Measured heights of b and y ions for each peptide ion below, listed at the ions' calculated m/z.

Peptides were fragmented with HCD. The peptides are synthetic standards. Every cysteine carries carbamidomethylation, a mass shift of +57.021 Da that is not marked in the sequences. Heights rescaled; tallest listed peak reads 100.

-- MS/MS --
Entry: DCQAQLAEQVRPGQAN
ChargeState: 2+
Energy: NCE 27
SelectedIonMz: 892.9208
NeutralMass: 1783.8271
         M/Z       I(rel)        label
--------------------------------------
     133.061            7           y1
     204.098            3           y2
     276.065           28           b2
     332.156            2           y3
     404.123           44           b3
     475.161           57           b4
     486.231           79           y5
     603.219           29           b5
     642.332           93           y6
     716.303           46           b6
     741.400           34           y7
     755.392            3        y14^2
     787.340           21           b7
     826.894            5        b15^2
     835.407            6        y15^2
     869.459           40           y8
     916.383           11           b8
     998.501           63           y9
    1044.442            8           b9
    1069.538          100          y10
    1143.510           14          b10
    1182.623           55          y11
    1299.611           40          b11
    1310.681           24          y12
    1381.718           14          y13

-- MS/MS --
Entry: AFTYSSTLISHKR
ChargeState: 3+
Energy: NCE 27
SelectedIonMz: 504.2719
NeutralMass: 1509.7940
         M/Z       I(rel)        label
--------------------------------------
     175.119            6           y1
     219.113           20           b2
     264.156            1         y4^2
     303.214            2           y2
     320.160            5           b3
     320.698            2         y5^2
     377.240            1         y6^2
     427.764            1         y7^2
     440.273            3           y3
     471.280            7         y8^2
     514.796           37         y9^2
     527.305           15           y4
     596.328           39        y10^2
     640.389           12           y5
     646.852          100        y11^2
     720.386            6        y12^2
     753.473            4           y6
     854.521            2           y7
     941.553            4           y8
    1028.585            9           y9

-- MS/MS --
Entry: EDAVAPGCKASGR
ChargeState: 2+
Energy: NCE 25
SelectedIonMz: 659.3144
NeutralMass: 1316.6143
         M/Z       I(rel)        label
--------------------------------------
     245.077            5           b2
     316.114           26           b3
     319.172            1           y3
     390.210            2           y4
     415.182           19           b4
     416.708           24         y8^2
     452.227           27         y9^2
     486.219           25           b5
     501.761            9        y10^2
     518.305            1           y5
     537.280           31        y11^2
     594.793            5        y12^2
     678.335            1           y6
     735.357            4           y7
     832.409          100           y8
     903.447           44           y9
     999.456            1          b10
    1002.515            5          y10

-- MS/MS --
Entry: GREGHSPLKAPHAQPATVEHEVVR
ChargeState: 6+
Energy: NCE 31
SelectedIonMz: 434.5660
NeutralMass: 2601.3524
         M/Z       I(rel)        label
--------------------------------------
     175.119           54           y1
     214.130            6           b2
     269.130           59         b5^2
     274.187           31           y2
     312.646           80         b6^2
     320.182           87         y5^2
     343.172            6           b3
     345.189            4        b10^3
     361.172           25         b7^2
     373.256           47           y3
     379.540            4        y10^3
     384.704           29         y6^2
     400.194            9           b4
     417.714           25         b8^2
     423.227           29        b12^3
     446.906           43        b13^3
     481.762            6         b9^2
     484.762          100         y8^2
     489.592           84        b14^3
     502.298           91           y4
     517.281           10        b10^2
     520.280           18         y9^2
     523.943            3        y14^3
     537.253           34           b5
     568.807           14        y10^2
     612.327            3        b18^3
     624.285           49           b6
     634.336           17        b12^2
     639.357           91           y5
     655.341            2        b19^3
     669.855           23        b13^2
     733.884            3        b14^2
     768.400           94           y6
     834.422            8           b8
     867.468           12           y7
     868.453            6        b17^2
     968.516            9           y8
    1033.554            3          b10
    1033.561            3        y19^2
    1039.553            3           y9

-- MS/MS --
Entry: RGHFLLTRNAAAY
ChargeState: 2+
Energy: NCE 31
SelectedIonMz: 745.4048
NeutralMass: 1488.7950
         M/Z       I(rel)        label
--------------------------------------
     182.081           67           y1
     253.118           34           y2
     491.291           81         b8^2
     548.312           37         b9^2
     611.341           79           b5
     654.868          100        b12^2
     724.425           39           b6
     766.384           37           y7
     879.468           31           y8
    1139.621           51          y10
    1276.680           44          y11
    1333.701           59          y12

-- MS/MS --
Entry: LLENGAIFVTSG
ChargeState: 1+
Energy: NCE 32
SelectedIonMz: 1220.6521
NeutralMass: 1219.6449
         M/Z       I(rel)        label
--------------------------------------
     163.071            3           y2
     227.175           27           b2
     264.119           15           y3
     363.187            4           y4
     470.261           13           b4
     510.256           43           y5
     527.282           17           b5
     598.320          100           b6
     623.340            6           y6
     694.377           37           y7
     711.404           32           b7
     858.472           13           b8
     957.540            5           b9

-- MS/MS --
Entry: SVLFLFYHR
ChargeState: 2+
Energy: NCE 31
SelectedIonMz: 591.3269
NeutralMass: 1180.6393
         M/Z       I(rel)        label
--------------------------------------
     175.119           19           y1
     187.108           63           b2
     300.192           44           b3
     311.658            1         y4^2
     312.178           10           y2
     368.200           11         y5^2
     441.735           13         y6^2
     447.260            8           b4
     475.241           26           y3
     498.277           21         y7^2
     547.811            1         y8^2
     560.344            1           b5
     622.310           79           y4
     735.394           88           y5
     882.462          100           y6
     995.546           62           y7

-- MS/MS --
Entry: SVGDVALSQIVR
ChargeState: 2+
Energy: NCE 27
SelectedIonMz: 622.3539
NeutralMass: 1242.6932
         M/Z       I(rel)        label
--------------------------------------
     175.119            9           y1
     187.108           40           b2
     244.129           10           b3
     274.187            8           y2
     358.227            1         y6^2
     359.156           28           b4
     387.271            6           y3
     393.745            1         y7^2
     443.279            2         y8^2
     458.225           15           b5
     515.330           12           y4
     529.262            8           b6
     578.838            1        y11^2
     602.362           61           y5
     642.346            4           b7
     715.446           53           y6
     729.378            1           b8
     786.483          100           y7
     857.436            1           b9
     885.552           24           y8
     970.520            1          b10
    1000.579            9           y9
    1057.600           72          y10
    1069.589            1          b11

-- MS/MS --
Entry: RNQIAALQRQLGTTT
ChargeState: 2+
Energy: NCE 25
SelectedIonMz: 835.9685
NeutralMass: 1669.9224
         M/Z       I(rel)        label
--------------------------------------
     221.113           25           y2
     271.151           20           b2
     399.210           19           b3
     512.294           14           b4
     526.310           52         b9^2
     583.331           27           b5
     590.339           34        b10^2
     646.881           33        b11^2
     654.368           21           b6
     725.916           41        b13^2
     767.452           48           b7
     776.426          100           y7
     776.439          100        b14^2
     895.511           33           b8

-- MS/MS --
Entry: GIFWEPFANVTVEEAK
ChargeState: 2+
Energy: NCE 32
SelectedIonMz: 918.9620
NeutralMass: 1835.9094
         M/Z       I(rel)        label
--------------------------------------
     147.113            2           y1
     171.113            7           b2
     218.150            4           y2
     318.181           23           b3
     347.193            3           y3
     476.235            9           y4
     504.261           10           b4
     575.304            7           y5
     602.814           14        y11^2
     633.303           10           b5
     676.351           19           y6
     730.356            1           b6
     775.420            6           y7
     889.463           11           y8
     890.451            3        y15^2
     960.500           12           y9
    1107.568            7          y10
    1204.621          100          y11
    1333.663           16          y12
    1519.743            5          y13
    1666.811            1          y14

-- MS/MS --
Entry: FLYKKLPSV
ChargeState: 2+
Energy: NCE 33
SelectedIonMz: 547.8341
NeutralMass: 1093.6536
         M/Z       I(rel)        label
--------------------------------------
     118.086           10           y1
     205.118           20           y2
     261.160           77           b2
     302.171          100           y3
     397.252            3         b6^2
     415.255           21           y4
     417.758           68         y7^2
     424.223            7           b3
     445.779            9         b7^2
     474.300           52         y8^2
     489.295           11         b8^2
     543.350           40           y5
     552.318            6           b4
     671.445           61           y6
     680.413           17           b5
     793.497           53           b6
     834.508           97           y7
     947.592            6           y8

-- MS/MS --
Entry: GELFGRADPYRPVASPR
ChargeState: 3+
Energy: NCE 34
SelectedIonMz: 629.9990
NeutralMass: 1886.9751
         M/Z       I(rel)        label
--------------------------------------
     175.119            3           y1
     187.071            3           b2
     272.172            1           y2
     300.155            3           b3
     313.685            1         y6^2
     359.204            1           y3
     391.735            1         y7^2
     430.241            1           y4
     447.224            1           b4
     473.267            1         y8^2
     521.793          100         y9^2
     529.309            1           y5
     579.307            1        y10^2
     614.825            1        y11^2
     626.362           14           y6
     631.817            3        b11^2
     660.346            4           b6
     680.344            1        b12^2
     692.876            1        y12^2
     721.387            1        y13^2
     729.878            1        b13^2
     731.383            1           b7
     794.921            1        y14^2
     808.913            2        b15^2
     846.410           40           b8
     851.463            1        y15^2
     857.439            1        b16^2
     943.463            1           b9
    1042.579            1           y9
    1106.526            1          b10